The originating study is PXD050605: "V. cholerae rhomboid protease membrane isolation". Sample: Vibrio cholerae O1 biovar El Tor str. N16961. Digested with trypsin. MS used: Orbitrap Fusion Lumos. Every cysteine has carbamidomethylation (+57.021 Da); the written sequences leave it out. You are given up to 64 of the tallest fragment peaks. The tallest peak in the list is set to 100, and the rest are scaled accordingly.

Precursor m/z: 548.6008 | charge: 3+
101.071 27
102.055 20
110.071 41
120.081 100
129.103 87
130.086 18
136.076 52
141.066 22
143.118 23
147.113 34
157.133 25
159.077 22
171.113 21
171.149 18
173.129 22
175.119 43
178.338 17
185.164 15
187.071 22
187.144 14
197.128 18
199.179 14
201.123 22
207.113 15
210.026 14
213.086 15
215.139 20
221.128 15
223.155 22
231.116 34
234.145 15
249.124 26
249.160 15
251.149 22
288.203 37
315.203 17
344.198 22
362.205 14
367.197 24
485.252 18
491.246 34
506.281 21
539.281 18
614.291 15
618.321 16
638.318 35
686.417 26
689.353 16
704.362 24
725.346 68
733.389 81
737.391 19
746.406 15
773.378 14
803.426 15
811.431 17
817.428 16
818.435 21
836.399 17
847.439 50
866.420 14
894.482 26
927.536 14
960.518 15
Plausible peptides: {"ADLKEFSQSFEQSK": "confident"}
Mods: none
Theoretical neutral mass: 1642.7839 Da
Precursor error: -2.0 ppm
Explained intensity: 33%
Bond coverage: 8 of 13
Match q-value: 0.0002
Taxon: Vibrio cholerae
Residues the ladder does not order: A1-D2, L3-F6, S7-Q8
Peaks accounted for:
imm F 120.081
y1-H2O 129.103
y6 725.346
y5 638.318
y4 491.246
y1 147.113
imm Q 101.071
b6 704.362
b2 187.071
a2 159.077
imm E 102.055
b5-H2O 539.281
y1-NH3 130.086
y2 234.145
y3 362.205
b7-H2O 773.378